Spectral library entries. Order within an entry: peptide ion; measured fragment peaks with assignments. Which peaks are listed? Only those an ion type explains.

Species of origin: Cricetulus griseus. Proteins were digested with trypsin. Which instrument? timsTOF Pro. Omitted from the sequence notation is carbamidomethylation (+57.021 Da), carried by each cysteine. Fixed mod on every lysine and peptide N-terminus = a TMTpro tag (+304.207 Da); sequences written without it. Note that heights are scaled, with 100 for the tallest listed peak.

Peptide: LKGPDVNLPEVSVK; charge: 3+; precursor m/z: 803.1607
418.303	2	b1
451.319	7	y1
550.387	5	y2
637.418	14	y3
736.485	6	y4
797.488	2	p-NH3+++
850.600	5	b2
865.526	3	y5
962.582	31	y6
1218.781	10	b6
1288.791	2	y9
1304.810	6	a7
1332.812	45	b7
1445.878	45	b8
1671.989	14	b10
1771.071	5	b11
1858.083	3	b12
1939.172	4	b13-H2O
2407.469	100	p
Conf.: 99%